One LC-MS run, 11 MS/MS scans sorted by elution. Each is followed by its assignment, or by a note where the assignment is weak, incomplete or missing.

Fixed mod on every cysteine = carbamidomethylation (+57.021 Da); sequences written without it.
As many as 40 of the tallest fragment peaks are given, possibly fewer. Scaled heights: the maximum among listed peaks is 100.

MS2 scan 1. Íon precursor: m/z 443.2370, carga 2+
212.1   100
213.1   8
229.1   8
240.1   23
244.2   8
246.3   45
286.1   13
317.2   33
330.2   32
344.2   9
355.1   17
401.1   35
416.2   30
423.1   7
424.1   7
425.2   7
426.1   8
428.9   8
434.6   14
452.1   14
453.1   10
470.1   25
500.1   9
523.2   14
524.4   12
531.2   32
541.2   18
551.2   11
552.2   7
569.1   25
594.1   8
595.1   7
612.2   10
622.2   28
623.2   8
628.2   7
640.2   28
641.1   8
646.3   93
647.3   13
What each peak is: 246.3 -> y2 +VK | 317.2 -> y3 +A | 416.2 -> y4 +V | 531.2 -> y5 +D | 646.3 -> y6 +D | 240.1 -> b3 +GS(-18.01)L | 355.1 -> b4 +D | 470.1 -> b5 +D | 569.1 -> b6 +V | 640.2 -> b7 +A | 229.1 -> y2-NH3 | 628.2 -> y6-H2O | 452.1 -> b5-H2O | 551.2 -> b6-H2O | 622.2 -> b7-H2O | 212.1 -> a3 | 541.2 -> a6 | 623.2 -> b7-H2O M+1 | 641.1 -> b7 M+1 | 647.3 -> y6 M+1
Best match: GS(-18.01)LDDVAVK - medium, 75%; or GSLD(-18.01)DVAVK - very low, 10%; or other - very low, 15%

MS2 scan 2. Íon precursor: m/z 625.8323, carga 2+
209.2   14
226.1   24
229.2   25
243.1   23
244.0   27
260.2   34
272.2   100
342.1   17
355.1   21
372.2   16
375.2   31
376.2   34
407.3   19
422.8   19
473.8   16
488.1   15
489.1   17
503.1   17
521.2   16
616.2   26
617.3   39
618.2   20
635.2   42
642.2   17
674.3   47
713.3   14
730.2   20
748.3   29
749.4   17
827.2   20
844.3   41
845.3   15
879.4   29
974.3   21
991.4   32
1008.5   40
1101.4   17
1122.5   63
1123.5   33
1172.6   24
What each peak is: 260.2 -> y2 +IK | 407.3 -> y3 +F | 521.2 -> y4 +N | 635.2 -> y5 +N | 748.3 -> y6 +I | 375.2 -> y6(2+) | 879.4 -> y7 +M | 1008.5 -> y8 +E | 1122.5 -> y9 +N | 243.1 -> b2 +KN | 372.2 -> b3 +E | 503.1 -> b4 +M | 616.2 -> b5 +I | 730.2 -> b6 +N | 844.3 -> b7 +N | 422.8 -> b7(2+) | 991.4 -> b8 +F | 226.1 -> b2-NH3 | 355.1 -> b3-NH3 | 713.3 -> b6-NH3 | 827.2 -> b7-NH3 | 974.3 -> b8-NH3 | 749.4 -> y6 M+1 | 845.3 -> b7 M+1 | 1123.5 -> y9 M+1
Best match: KNEMINNFIK - high, 99%

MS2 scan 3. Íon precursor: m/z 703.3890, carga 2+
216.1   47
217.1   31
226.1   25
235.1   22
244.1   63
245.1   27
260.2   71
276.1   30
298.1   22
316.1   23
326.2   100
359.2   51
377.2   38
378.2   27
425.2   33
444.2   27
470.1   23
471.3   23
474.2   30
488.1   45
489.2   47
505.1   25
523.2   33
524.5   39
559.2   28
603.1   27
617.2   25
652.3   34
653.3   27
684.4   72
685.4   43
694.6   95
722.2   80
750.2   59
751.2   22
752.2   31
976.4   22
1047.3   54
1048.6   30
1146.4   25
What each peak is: 260.2 -> y2 +LK | 359.2 -> y3 +V | 474.2 -> y4 +D | 684.4 -> y6 +PI | 488.1 -> y8(2+) +QY | 559.2 -> b6 | 722.2 -> b7 +Y | 1047.3 -> b10 +PID | 1146.4 -> b11 +V | 316.1 -> a4 | 694.6 -> prec-H2O(2+)
Best match: KAGSSQYPIDVLK - high, 99%

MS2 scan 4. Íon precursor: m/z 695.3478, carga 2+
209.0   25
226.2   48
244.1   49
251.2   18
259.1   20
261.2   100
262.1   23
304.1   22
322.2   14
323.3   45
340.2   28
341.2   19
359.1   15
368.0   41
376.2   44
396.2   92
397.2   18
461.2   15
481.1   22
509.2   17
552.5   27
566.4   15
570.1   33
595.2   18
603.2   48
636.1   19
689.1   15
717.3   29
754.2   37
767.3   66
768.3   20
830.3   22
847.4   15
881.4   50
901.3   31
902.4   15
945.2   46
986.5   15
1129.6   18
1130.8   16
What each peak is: 261.2 -> y2 +NK | 376.2 -> y3 +D | 636.1 -> y5 +FI | 603.2 -> y10(2+) | 322.2 -> b3 +AIH | 570.1 -> b5 +TF | 754.2 -> b7 +S(-18.01)D | 901.3 -> b8 +F | 1129.6 -> b10 +ID | 359.1 -> y3-NH3 | 304.1 -> b3-H2O | 902.4 -> b8 M+1 | 1130.8 -> b10 M+1
Best match: AIHTFS(-18.01)DFIDNK - very low, 35%; or AIHTFSD(-18.01)FIDNK - very low, 35%; or AIHT(-18.01)FSDFIDNK - very low, 20%

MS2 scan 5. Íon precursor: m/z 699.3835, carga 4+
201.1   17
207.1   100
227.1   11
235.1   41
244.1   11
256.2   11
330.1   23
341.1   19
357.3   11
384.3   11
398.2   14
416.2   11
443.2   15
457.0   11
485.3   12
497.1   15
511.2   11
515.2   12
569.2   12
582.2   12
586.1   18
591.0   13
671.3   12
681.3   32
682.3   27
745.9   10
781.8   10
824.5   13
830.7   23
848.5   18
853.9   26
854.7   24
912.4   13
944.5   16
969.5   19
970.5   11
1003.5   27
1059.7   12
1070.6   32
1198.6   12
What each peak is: 416.2 -> y3 +IKR | 515.2 -> y4 +V | 912.4 -> y8 | 969.5 -> y9 +G | 485.3 -> y9(2+) | 1070.6 -> y10 +T | 1198.6 -> y11 +Q | 1003.5 -> y18(2+) | 1059.7 -> y19(2+) +L | 235.1 -> b2 +AY | 398.2 -> y3-H2O | 853.9 -> b15-H2O(2+) | 207.1 -> a2 | 970.5 -> y9 M+1
Best match: AYAEELLGK(+70.04)TLVTHQTGPDGQVIKR - very low, 35%; or other - medium, 65%

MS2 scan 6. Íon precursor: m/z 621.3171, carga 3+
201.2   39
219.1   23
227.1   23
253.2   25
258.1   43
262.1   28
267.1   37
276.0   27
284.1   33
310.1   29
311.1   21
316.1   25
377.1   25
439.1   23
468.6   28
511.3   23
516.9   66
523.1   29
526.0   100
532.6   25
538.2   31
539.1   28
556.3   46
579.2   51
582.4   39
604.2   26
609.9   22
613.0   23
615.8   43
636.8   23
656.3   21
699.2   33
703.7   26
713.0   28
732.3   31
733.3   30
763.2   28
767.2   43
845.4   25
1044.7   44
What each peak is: 699.2 -> y5 | 532.6 -> y8(2+) +HDL | 556.3 -> b4 | 468.6 -> b7(2+) +IEH | 526.0 -> b8(2+) +D | 582.4 -> b9(2+) +L | 656.3 -> b10(2+) +F | 713.0 -> b11(2+) +N | 310.1 -> b2-H2O | 516.9 -> b8-H2O(2+)
Best match: EK(+70.04)IDIEHDLFNYQK - medium, 75%; or other - very low, 25%

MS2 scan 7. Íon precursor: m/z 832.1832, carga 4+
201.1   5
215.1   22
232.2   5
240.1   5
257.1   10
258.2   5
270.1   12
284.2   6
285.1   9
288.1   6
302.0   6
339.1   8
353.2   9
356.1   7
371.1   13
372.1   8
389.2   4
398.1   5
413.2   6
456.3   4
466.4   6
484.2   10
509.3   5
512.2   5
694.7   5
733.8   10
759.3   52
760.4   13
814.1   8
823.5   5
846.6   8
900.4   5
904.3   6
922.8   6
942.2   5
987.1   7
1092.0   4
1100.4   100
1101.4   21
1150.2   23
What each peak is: 759.3 -> y7 | 1100.4 -> y10 +IID | 733.8 -> y19(3+) | 215.1 -> b2 +TL | 302.0 -> b3 +S | 389.2 -> b4 +S | 371.1 -> b4-H2O | 484.2 -> b5-H2O | 760.4 -> y7 M+1 | 1101.4 -> y10 M+1
Best match: TLSSIIGVQQVPEEETHRYGIIDPLTSEGR picked at isotope +1 - very low, 25%; or TLSSIIGVQQVPEEETHRYGIIDPLTSEGR(+0.98) - very low, 10%; or TLSSIIGVQQVPEEETHR(+0.98)YGIIDPLTSEGR - very low, 5%; or other - low, 60%

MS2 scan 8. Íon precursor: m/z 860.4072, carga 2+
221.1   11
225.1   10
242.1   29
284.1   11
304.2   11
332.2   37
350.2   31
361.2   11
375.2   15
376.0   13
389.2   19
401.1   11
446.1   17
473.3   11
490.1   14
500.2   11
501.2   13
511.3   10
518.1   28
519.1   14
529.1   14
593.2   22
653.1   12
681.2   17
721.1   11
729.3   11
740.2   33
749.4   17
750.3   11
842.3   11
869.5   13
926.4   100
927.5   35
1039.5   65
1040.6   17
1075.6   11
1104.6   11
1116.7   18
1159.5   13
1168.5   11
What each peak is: 375.2 -> y3 +AER | 446.1 -> y4 +A | 593.2 -> y5 +F | 740.2 -> y6 +F | 926.4 -> y8 +GE | 1039.5 -> y9 +L | 332.2 -> b3 +PAY | 389.2 -> b4 +G | 518.1 -> b5 +E | 681.2 -> b6 +Y | 511.3 -> y9-H2O(2+) | 500.2 -> b5-H2O | 501.2 -> b5-NH3 | 361.2 -> a4 | 490.1 -> a5 | 304.2 -> a3 or y2 | 927.5 -> y8 M+1 | 1040.6 -> y9 M+1
Best match: PAYGEYLGEFFAAER - high, 99%

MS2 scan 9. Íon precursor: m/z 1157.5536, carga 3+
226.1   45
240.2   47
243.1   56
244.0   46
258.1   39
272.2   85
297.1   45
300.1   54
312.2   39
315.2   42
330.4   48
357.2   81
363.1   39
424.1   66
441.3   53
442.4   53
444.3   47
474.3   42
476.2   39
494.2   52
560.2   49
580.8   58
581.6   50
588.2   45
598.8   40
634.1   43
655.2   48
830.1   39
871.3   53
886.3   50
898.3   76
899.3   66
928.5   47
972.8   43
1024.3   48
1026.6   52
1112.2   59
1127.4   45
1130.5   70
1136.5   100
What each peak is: 363.1 -> y3 +SEK | 476.2 -> y4 +L | 315.2 -> b3 +ISN | 928.5 -> b8 | 1130.5 -> b19(2+)
Best match: ISNHEFSICMRPNQGYLIVQEM(+15.99)AQMLSEK picked at isotope +1 - low, 60%; or ISNHEFSICMRPNQGYLIVQEMAQM(+15.99)LSEK picked at isotope +1 - very low, 15%; or other - very low, 25%

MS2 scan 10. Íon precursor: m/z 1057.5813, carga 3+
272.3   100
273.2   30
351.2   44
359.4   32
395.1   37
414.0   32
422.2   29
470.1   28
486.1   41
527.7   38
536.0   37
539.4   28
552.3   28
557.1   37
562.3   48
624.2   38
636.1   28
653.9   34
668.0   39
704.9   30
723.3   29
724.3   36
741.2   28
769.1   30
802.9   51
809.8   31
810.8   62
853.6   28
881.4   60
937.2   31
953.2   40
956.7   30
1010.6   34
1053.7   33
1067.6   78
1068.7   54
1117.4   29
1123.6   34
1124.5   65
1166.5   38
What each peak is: 351.2 -> y3 +FGK | 422.2 -> y4 +A | 636.1 -> y6 +LT | 723.3 -> y7 +S | 881.4 -> y9 +AS | 1067.6 -> y11 +SV | 1166.5 -> y12 +V | 1123.6 -> b11 | 562.3 -> b11(2+) | 809.8 -> b16(2+) | 853.6 -> b17(2+) +S | 1068.7 -> y11 M+1
Best match: KLIGAEPDEVAIVPSVSDALVSVASSLTAFGK - fairly high, 90%

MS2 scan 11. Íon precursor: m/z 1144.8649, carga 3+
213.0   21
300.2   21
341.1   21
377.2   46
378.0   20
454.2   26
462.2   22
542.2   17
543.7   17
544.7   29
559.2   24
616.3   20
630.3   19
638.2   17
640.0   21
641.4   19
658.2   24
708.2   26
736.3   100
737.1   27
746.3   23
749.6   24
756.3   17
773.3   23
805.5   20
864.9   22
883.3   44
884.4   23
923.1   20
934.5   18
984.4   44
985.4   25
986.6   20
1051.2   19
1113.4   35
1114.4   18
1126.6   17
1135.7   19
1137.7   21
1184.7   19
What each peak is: 736.3 -> y6 | 883.3 -> y7 +F | 984.4 -> y8 +T | 1113.4 -> y9 +E | 1184.7 -> y10 +A | 1126.6 -> y20(2+) | 377.2 -> b3 +DFN | 559.2 -> b5-H2O | 805.5 -> b7-H2O | 462.2 -> a4 | 737.1 -> y6 M+1 | 884.4 -> y7 M+1 | 985.4 -> y8 M+1 | 1114.4 -> y9 M+1
Best match: DFNLSVFDLEEDPLDQAIADAETFPFMGER picked at isotope +1 - fairly high, 90%

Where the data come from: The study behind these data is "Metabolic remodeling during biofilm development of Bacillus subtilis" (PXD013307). Sample: Bacillus subtilis subsp. subtilis NCIB 3610 = ATCC 6051 = DSM 10. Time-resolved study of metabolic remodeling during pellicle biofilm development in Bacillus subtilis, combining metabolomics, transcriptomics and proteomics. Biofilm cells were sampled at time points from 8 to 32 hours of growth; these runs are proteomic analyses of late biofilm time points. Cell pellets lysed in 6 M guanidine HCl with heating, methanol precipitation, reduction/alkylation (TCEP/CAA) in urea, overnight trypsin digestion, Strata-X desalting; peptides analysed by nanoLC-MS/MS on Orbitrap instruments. The sample: strain: NCIB 3610; material: pellicle biofilm cells; time: 28 h. Digest: trypsin. Note that fragmentation was by HCD. Low-resolution MS/MS; allow 0.5 m/z on fragment masses.